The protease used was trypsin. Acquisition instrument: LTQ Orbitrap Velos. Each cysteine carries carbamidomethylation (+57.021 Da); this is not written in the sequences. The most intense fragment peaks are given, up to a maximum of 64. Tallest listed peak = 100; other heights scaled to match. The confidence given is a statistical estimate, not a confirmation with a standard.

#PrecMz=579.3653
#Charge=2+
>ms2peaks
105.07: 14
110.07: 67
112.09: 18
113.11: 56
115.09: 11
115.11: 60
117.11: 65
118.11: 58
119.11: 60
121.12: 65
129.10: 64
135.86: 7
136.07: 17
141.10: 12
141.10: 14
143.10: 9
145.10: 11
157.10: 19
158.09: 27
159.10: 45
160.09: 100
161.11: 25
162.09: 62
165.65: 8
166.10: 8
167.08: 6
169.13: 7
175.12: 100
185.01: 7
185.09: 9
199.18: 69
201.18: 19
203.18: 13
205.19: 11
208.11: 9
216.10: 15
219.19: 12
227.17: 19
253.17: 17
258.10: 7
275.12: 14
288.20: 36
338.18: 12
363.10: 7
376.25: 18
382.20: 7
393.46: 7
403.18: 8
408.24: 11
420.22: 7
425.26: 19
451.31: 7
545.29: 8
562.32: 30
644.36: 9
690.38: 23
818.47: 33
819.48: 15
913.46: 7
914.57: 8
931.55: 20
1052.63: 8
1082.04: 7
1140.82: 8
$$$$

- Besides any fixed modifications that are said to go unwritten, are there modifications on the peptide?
  No.

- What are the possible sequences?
  ILIKQHHIR (secure)

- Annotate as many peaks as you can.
  imm H	110.07
imm R-NH3	112.09
y1-NH3+	158.09
y1+	175.12
a2+	199.18
b2+	227.17
y2+	288.20
int. QHH	403.18
y3-NH3+	408.24
y3+	425.26
y4-NH3+	545.29
y4+	562.32
y5+	690.38
y6+	818.47
y7+	931.55

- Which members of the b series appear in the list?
  b2.

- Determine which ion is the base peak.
  It is y1+ at m/z 175.12: the last residue (R), charge 1+.

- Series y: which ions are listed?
  y1, y2, y3, y4, y5, y6 and y7.